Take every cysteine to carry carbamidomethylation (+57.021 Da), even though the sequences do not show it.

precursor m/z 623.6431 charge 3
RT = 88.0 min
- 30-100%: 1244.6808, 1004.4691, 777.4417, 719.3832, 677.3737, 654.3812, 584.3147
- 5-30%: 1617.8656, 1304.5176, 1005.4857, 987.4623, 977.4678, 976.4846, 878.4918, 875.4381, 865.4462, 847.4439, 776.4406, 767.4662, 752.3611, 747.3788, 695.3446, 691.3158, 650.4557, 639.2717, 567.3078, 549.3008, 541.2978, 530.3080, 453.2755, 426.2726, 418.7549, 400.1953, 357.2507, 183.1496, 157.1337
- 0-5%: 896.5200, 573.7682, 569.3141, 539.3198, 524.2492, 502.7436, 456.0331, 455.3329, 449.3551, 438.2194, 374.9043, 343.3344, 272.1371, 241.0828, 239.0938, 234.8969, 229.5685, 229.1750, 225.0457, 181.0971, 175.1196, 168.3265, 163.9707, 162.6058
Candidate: AIRQDYQEILDS[Phospho]PIK - firm, 99%
Monoisotopic mass: 1867.9081 Da
Bonds covered: 8 of 14
Residues whose order the peaks leave open: A1-D5, P13-K15
Marked peaks:
* 157.1337 = a2
* 162.6058 = b3-17^2+
* 357.2507 = y3
* 400.1953 = internal-RQD
* 426.2726 = y4-98
* 438.2194 = b7^2+
* 502.7436 = b8^2+
* 524.2492 = y4
* 541.2978 = y5-98
* 584.3147 = b5
* 639.2717 = y5
* 654.3812 = y6-98
* 719.3832 = a6
* 747.3788 = b6
* 752.3611 = y6
* 767.4662 = y7-98
* 847.4439 = y7-18
* 865.4462 = y7
* 875.4381 = b7
* 896.5200 = y8-98
* 976.4846 = y8-18
* 977.4678 = y8-17
* 987.4623 = b8-17
* 1004.4691 = b8

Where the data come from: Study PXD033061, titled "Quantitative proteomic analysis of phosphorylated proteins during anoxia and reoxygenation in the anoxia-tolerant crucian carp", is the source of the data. Taxon: Carassius carassius. Conditions of this sample: material: brain; extract: phosphopeptides (TiO2 enrichment). Protease for the digest: trypsin. Instrument for these spectra: Q Exactive.